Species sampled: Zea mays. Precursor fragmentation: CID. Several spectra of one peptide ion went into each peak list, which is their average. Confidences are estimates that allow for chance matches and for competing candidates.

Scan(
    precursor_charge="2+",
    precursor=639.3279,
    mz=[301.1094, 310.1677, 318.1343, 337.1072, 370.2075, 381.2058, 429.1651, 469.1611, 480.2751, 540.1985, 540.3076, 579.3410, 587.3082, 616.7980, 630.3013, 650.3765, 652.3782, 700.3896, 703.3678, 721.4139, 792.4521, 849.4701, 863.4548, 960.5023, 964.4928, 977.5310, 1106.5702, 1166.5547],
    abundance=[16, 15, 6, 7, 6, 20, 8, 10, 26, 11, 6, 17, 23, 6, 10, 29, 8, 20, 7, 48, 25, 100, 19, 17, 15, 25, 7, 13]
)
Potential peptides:
- GNEQGAAAVVAYK, 0.99
Calculated mass: 1276.6412 Da | Share of listed intensity explained: 72% | Backbone bonds with an ion: 10 of 12
Ions assigned:
310.1677,y2
381.2058,y3
480.2751,y4
579.3410,y5
650.3765,y6
721.4139,y7
792.4521,y8
849.4701,y9
977.5310,y10
1106.5702,y11
301.1094,b3
429.1651,b4
960.5023,y10-NH3
469.1611,b5-NH3
540.1985,b6-NH3